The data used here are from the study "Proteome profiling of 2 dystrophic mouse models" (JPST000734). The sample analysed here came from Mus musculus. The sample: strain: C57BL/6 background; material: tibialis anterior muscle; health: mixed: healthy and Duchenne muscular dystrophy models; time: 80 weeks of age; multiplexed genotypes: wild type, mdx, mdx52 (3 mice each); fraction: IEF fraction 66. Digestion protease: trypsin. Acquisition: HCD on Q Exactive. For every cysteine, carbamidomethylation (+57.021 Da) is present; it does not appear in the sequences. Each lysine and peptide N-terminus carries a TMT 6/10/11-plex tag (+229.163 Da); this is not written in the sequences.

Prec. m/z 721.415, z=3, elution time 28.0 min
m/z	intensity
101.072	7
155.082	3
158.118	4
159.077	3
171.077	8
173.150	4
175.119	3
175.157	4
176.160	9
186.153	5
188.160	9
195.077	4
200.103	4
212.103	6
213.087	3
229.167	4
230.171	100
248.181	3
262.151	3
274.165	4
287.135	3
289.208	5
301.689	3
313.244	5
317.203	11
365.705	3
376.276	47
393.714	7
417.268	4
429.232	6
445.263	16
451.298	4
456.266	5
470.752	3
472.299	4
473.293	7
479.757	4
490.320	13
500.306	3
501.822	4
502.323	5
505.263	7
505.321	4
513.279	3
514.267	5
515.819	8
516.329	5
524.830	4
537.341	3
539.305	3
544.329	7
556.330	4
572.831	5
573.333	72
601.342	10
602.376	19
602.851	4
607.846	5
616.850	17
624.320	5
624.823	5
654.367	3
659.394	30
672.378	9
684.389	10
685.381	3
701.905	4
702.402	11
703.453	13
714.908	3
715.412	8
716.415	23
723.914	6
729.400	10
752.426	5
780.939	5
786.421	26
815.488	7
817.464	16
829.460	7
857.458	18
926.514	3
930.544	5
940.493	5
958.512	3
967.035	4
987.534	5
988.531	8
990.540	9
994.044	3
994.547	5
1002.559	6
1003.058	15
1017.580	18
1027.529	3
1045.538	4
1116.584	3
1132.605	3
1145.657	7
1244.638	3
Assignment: SQVKEDSLTGGPEK (99%)
Modifications: only the fixed ones
Monoisotopic mass: 2161.2199 Da
Backbone bonds with an ion: 13 of 13
Protein match: Dystonin (Dst, Q91ZU6)
Protein positions: 2896-2909
Species: Mus musculus
Precursor neutral mass: 2161.223 Da
Order not fixed by the main ion series: none
Identified fragments: Imm-Q = 101.072; internal GP = 155.082; internal TG = 159.077; internal GGP = 212.103; intact tag = 230.171; a1 = 289.208; y3(2+) = 301.689; b1 = 317.203; y1 = 376.276; a2 = 417.268; b2 = 445.263; b4(2+) = 451.298; y2 = 505.321; b5(2+) = 515.819; b3 = 544.329; b6(2+) = 573.333; y3 = 602.376; b7-H2O(2+) = 607.846; b7(2+) = 616.850; y4 = 659.394; b9-H2O(2+) = 714.908; parent-H2O(3+) = 715.412; y5 = 716.415; b9(2+) = 723.914; b10(2+) = 752.426; b11(2+) = 780.939; y6 = 817.464; b12(2+) = 829.460; y7 = 930.544; y8 = 1017.580; y9 = 1132.605; b6 = 1145.657